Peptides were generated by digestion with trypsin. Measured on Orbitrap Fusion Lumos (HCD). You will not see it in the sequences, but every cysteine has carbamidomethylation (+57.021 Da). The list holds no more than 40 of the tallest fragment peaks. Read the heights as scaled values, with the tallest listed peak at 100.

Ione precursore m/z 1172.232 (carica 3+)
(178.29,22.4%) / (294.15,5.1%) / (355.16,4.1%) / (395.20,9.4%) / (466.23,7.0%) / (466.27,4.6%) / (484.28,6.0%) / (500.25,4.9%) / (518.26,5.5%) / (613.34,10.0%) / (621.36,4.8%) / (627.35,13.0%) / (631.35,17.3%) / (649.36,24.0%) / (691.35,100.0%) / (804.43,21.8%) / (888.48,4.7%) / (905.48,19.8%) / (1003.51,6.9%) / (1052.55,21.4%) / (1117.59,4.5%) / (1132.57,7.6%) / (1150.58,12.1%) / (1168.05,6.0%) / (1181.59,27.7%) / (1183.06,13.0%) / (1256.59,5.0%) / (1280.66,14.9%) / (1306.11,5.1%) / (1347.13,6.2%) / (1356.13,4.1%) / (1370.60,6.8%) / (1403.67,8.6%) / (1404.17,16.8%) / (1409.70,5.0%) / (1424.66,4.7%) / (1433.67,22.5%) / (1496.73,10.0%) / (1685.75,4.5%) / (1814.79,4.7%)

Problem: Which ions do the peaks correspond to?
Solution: {"294.15": "y2", "355.16": "internal-PAAD", "395.20": "y3", "466.23": "y4", "518.26": "b5-H2O", "621.36": "a6", "627.35": "y6-CH4SO", "631.35": "b6-H2O", "649.36": "b6", "691.35": "y6", "804.43": "y7", "888.48": "b9", "905.48": "y8", "1003.51": "b10", "1052.55": "y9", "1117.59": "y10-CH4SO", "1132.57": "b11-H2O", "1150.58": "b11", "1181.59": "y10", "1183.06": "y20²⁺", "1256.59": "y21²⁺", "1280.66": "y11", "1409.70": "y12", "1424.66": "y25-H2O²⁺", "1433.67": "y25²⁺", "1496.73": "y13"}

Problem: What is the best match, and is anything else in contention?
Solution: FSLSTLPAADFPNLDDWQSEVEFTLPQATM(ox)K
Posterior probability: 0.99

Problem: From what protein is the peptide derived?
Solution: Beta sliding clamp (dnaN, P0A990), residues 106 to 136.

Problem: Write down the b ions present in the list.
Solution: b6, b9, b10 and b11.

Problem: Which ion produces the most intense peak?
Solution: Ion: y6. m/z: 691.35. Corresponds to the last 6 residues (PQATMK), charge 1+.

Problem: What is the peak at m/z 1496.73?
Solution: m/z 1496.73, ion y13, the last 13 residues (SEVEFTLPQATMK), charge 1+.